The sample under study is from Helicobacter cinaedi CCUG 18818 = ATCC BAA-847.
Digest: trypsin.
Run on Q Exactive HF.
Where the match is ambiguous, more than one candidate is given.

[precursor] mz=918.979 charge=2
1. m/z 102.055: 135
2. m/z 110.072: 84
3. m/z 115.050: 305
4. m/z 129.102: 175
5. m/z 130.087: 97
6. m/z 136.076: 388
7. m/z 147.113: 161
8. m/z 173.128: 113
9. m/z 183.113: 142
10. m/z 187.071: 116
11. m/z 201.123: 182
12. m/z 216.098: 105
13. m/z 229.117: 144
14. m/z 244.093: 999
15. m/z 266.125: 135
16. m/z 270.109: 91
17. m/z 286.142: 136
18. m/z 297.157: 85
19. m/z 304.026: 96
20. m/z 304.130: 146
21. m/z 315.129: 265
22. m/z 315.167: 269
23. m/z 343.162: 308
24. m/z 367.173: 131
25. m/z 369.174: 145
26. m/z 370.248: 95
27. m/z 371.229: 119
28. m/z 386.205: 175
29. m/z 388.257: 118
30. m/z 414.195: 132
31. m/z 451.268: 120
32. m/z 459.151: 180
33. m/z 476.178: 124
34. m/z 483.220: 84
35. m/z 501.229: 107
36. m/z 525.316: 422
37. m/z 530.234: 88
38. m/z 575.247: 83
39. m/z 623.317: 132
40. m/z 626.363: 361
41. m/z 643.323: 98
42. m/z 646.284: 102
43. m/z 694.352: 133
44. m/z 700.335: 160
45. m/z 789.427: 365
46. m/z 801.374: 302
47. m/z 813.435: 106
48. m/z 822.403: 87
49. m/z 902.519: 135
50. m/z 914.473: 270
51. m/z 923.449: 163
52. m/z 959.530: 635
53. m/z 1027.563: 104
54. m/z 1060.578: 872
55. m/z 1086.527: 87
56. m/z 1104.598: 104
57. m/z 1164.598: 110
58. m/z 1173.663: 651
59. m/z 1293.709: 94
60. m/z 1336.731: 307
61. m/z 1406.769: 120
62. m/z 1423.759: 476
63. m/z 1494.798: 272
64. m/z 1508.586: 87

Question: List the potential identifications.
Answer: GGEVASYLTGLYTHQIK
Est. probability: 0.99

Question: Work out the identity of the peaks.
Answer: imm(E) 102.055 | imm(H) 110.072 | b2 115.050 | y1-H2O 129.102 | y1-NH3 130.087 | imm(Y) 136.076 | y1 147.113 | internal-GE 187.071 | internal-EV-CO 201.123 | a3 216.098 | internal-EV 229.117 | b3 244.093 | internal-HQ 266.125 | internal-GEV 286.142 | a4 315.167 | b4 343.162 | internal-THQ 367.173 | y3-H2O 370.248 | y3-NH3 371.229 | a5 386.205 | y3 388.257 | b5 414.195 | b6-H2O 483.220 | b6 501.229 | y4 525.316 | internal-YTHQ 530.234 | y5 626.363 | b7-H2O 646.284 | y6 789.427 | y7 902.519 | y8 959.530 | y9 1060.578 | y10 1173.663 | y11 1336.731 | y12 1423.759 | y13 1494.798

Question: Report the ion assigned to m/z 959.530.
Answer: m/z 959.530 is y8: the last 8 residues (GLYTHQIK), charge 1+.